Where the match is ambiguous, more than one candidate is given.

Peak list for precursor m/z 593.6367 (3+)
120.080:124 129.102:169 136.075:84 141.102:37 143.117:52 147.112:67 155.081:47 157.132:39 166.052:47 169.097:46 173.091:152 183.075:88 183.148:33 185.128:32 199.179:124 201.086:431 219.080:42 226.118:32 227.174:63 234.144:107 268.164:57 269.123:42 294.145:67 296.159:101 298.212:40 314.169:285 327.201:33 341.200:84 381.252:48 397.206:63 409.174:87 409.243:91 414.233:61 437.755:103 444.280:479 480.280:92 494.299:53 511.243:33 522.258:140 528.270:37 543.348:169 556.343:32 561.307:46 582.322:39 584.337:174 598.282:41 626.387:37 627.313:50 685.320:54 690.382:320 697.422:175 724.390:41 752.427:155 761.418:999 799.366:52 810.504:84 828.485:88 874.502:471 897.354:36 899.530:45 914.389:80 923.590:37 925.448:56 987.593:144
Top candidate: GLKEGVPALDNYLDKM[+15.9949], 99%
Modifications: oxidation on M16
Elemental formula: C78H127N19O26S
Precursor mass error: -2.1 ppm
Share of listed intensity explained: 17%
Interpreted peaks:
b6	584.337
b8	752.427
y4	522.258
y3	409.174
imm Y	136.075
b7++	341.200
y7	914.389
y2	294.145
y5	685.320
y6	799.366
a2	143.117
y1	166.052
y10++	598.282
b3-H2O++	141.102
y7-NH3	897.354
a6	556.343

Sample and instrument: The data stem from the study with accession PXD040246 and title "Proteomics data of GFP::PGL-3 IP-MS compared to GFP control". The sample material stems from Caenorhabditis elegans. Recorded for this sample: material: embryos; treatment: heat stress (26 °C); extract: GFP-Trap immunoprecipitation. Protein digestion was performed with trypsin. The fragmentation method was HCD, and the measurements were made on Orbitrap Exploris 480.